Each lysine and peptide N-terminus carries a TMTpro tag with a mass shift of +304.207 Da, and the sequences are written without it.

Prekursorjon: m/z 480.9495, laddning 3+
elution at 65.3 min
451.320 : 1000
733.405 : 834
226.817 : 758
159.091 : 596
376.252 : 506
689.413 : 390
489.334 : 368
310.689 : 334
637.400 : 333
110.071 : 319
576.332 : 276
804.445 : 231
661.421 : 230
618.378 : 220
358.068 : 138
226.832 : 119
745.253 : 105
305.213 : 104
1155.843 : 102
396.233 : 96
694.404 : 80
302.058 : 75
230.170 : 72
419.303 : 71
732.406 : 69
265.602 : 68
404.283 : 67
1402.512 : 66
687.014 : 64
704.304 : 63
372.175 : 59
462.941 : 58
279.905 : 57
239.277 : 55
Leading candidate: AIEDAWK [confident, 98%]
Modifications: only the fixed ones
Theoretical neutral mass: 1439.8270 Da
Matched intensity: 57%
Bond coverage: 6 of 6
Organism: Bdellovibrio bacteriovorus
Peaks accounted for:
451.320 : 1000 y1
733.405 : 834 b4
226.817 : 758 n/a
159.091 : 596 immonium W
376.252 : 506 b1
689.413 : 390 n/a
489.334 : 368 b2
310.689 : 334 y2-NH3²⁺
637.400 : 333 y2
110.071 : 319 n/a
576.332 : 276 n/a
804.445 : 231 b5
661.421 : 230 n/a
618.378 : 220 b3
358.068 : 138 n/a
226.832 : 119 n/a
745.253 : 105 n/a
305.213 : 104 whole tag
1155.843 : 102 n/a
396.233 : 96 n/a
694.404 : 80 n/a
302.058 : 75 n/a
230.170 : 72 n/a
419.303 : 71 n/a
732.406 : 69 n/a
265.602 : 68 n/a
404.283 : 67 n/a
1402.512 : 66 n/a
687.014 : 64 n/a
704.304 : 63 n/a
372.175 : 59 n/a
462.941 : 58 n/a
279.905 : 57 n/a
239.277 : 55 n/a

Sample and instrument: The sample is from Bdellovibrio bacteriovorus HD100. Sample conditions: strain: HD100 and K-12 MG1655; material: cell pellet; genotype: wild type; medium: Ca/HEPES buffer. The digestion used trypsin. Measurements were performed with Orbitrap Fusion Lumos as the instrument.